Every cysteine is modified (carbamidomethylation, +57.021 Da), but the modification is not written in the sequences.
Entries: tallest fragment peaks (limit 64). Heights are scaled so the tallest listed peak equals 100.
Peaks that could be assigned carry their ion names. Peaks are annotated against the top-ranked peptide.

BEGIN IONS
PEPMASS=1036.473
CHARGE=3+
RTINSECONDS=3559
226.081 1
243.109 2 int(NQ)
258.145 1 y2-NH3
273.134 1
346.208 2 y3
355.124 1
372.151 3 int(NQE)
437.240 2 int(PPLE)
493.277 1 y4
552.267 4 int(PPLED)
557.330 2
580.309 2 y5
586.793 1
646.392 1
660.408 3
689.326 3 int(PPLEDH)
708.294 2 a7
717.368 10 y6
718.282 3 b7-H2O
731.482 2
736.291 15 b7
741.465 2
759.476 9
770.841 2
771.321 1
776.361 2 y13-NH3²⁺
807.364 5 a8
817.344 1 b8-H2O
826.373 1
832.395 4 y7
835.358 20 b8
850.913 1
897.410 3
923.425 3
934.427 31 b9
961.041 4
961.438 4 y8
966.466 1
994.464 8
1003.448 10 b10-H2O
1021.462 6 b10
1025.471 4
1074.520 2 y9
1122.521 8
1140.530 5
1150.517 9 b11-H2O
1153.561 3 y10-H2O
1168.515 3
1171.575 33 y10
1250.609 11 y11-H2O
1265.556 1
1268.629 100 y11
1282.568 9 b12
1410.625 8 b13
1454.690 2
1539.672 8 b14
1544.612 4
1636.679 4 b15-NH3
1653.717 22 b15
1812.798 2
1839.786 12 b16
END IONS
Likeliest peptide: (pyro)-QAEGETHVVSFNQENWPPLEDHSFAQK (confidence 0.99)
Modifications: cyclisation to pyroglutamate on the N-terminus
Molecular formula: C138H195N37O46
Theoretical neutral mass: 3106.4057 Da
Explained intensity: 82%
Bond coverage: 17 of 26
Neutral mass: 3106.397 Da

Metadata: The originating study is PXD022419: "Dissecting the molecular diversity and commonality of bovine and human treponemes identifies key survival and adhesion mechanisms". The sample: organism: Treponema phagedenis; material: cell pellet. Protein digestion was performed with trypsin. Source instrument: Q Exactive.